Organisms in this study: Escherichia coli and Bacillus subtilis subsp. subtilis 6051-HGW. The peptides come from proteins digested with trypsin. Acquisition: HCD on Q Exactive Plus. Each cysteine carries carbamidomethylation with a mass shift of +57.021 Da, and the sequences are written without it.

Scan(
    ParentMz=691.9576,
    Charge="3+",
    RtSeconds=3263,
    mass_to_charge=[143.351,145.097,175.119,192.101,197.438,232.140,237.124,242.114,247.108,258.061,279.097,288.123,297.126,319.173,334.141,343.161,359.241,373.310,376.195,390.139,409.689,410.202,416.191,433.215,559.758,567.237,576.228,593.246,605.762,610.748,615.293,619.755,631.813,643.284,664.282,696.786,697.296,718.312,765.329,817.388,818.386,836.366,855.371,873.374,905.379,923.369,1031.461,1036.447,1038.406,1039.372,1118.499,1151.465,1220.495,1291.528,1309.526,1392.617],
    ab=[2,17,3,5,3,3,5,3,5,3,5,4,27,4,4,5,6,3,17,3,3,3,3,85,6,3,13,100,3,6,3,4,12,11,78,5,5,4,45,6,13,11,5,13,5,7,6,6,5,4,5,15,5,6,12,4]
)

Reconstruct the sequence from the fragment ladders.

The neutral mass of the precursor (m/z 691.9576, 3+) is 2072.851 Da.

y ions: C-terminus first, starting mass water plus a proton (19.018):
y1 175.119: +156.101 = R
y2 232.140: +57.021 = G
y3 319.173: +87.033 = S
y4 376.195: +57.022 = G
y5 433.215: +57.020 = G
y6 593.246: +160.031 = C(+57.02)
y7 664.282: +71.036 = A
y8 765.329: +101.047 = T
y9 836.366: +71.037 = A
From the final y ion to the full peptide (MH+): 1237.49 = residues not identified by this step

b ions in order from the N-terminus, measured from a proton (1.007):
b? 343.161: +342.154 = residues not identified by this step
b? 643.284: +300.123 = perhaps H + Y, or N + W (order unknown)
b? 873.374: +230.090 = perhaps E + T, or M + V (order unknown)
b? 1036.447: +163.073 = Y
b? 1151.465: +115.018 = D
b? 1309.526: +158.061 = perhaps A + S, or G + T (order unknown)

Between the cleavages of b 1151.465 and y 836.366, by the precursor mass: 87.03 = S

What the steps support is [342.154 Da][300.123 Da][230.090 Da]YDSATACGGSGR; they leave the rest open.

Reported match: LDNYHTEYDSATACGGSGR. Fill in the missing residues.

342.154 = LDN (calculated 342.154)
300.123 = YH (calculated 300.122)
230.090 = TE (calculated 230.090)
Its calculated mass is 2072.849 Da, and the precursor gives 2072.851.

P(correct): 0.99
Peak identities: 175.12 = y1, 232.14 = y2, 279.10 = int. YD, 288.12 = y6-H2O++, 297.13 = y6++, 319.17 = y3, 343.16 = b3, 376.20 = y4, 416.19 = y5-NH3, 433.22 = y5, 567.24 = b9-H2O++, 576.23 = b9++, 593.25 = y6, 610.75 = b10-H2O++, 615.29 = a5, 619.76 = b10++, 643.28 = b5, 664.28 = y7, 696.79 = b12-H2O++, 765.33 = y8, 836.37 = y9, 855.37 = b7-H2O, 873.37 = b7, 905.38 = y10-H2O, 923.37 = y17++, 1036.45 = b8, 1151.47 = b9, 1220.50 = b10-H2O, 1291.53 = b11-H2O, 1309.53 = b11